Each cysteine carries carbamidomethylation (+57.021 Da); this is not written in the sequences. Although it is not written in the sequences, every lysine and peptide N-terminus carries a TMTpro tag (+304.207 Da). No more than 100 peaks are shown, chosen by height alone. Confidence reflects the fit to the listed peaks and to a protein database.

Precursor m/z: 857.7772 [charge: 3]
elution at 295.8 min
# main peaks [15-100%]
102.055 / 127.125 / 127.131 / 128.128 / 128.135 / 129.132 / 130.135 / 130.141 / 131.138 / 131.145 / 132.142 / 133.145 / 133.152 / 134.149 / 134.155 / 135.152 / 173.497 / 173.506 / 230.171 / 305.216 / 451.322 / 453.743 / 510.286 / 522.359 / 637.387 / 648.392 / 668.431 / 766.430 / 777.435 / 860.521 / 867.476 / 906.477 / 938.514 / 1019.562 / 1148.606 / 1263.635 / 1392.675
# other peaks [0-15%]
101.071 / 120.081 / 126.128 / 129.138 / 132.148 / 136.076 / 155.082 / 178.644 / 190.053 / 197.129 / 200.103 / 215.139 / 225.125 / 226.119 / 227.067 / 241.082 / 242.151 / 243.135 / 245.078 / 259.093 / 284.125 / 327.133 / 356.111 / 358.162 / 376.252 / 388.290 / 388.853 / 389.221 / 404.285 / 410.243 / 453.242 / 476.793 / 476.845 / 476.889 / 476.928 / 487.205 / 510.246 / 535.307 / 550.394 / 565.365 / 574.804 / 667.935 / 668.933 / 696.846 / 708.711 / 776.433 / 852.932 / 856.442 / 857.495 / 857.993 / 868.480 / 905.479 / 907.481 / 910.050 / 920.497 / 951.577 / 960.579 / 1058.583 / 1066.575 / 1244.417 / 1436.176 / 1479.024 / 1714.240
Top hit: TQ[Deamidated]LEELEDELQATEDAK
Confidence: 98%
Mass error: +0.1 ppm | Share of listed intensity explained: 66% | Observed mass: 2570.310 Da
Explained peaks: {"101.071": "Q immonium", "102.055": "E immonium", "126.128": "reporter", "127.125": "reporter", "127.131": "reporter", "128.128": "reporter", "128.135": "reporter", "129.132": "reporter", "129.138": "reporter", "130.135": "reporter", "130.141": "reporter", "131.138": "reporter", "131.145": "reporter", "132.142": "reporter", "132.148": "reporter", "133.145": "reporter", "133.152": "reporter", "134.149": "reporter", "134.155": "reporter", "135.152": "reporter", "200.103": "QA internal", "215.139": "Q[Deamidated]L-CO internal", "227.067": "ED-H2O internal", "241.082": "EE-H2O internal", "242.151": "LQ internal", "243.135": "Q[Deamidated]L internal", "245.078": "ED internal", "259.093": "EE internal", "305.216": "whole tag", "358.162": "LED internal", "451.322": "y1+", "487.205": "ELED internal", "522.359": "y2+", "535.307": "b2+", "637.387": "y3+", "648.392": "b3+", "766.430": "y4+", "777.435": "b4+", "867.476": "y5+", "868.480": "y5+ 13C", "906.477": "b5+", "907.481": "b5+ 13C", "920.497": "y6-H2O+", "938.514": "y6+", "1019.562": "b6+", "1066.575": "y7+", "1148.606": "b7+", "1263.635": "b8+", "1392.675": "b9+"}

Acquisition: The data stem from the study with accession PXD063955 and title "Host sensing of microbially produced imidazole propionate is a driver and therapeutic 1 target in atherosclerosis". Sample: Mus musculus. The study tests whether the microbial metabolite imidazole propionate (ImP) drives atherosclerosis through the imidazoline-1 receptor in myeloid cells. Mouse bone marrow-derived macrophages and embryonic fibroblasts were treated in vitro with or without ImP (10 µM), with or without the receptor antagonist AGN192403, for 3 h, then analysed by proteomics and phosphoproteomics. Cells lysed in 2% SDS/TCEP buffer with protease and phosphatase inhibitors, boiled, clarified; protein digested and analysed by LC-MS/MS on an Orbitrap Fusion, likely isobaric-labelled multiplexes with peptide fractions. Protease: trypsin. MS2 spectra: HCD, acquired on Orbitrap Fusion.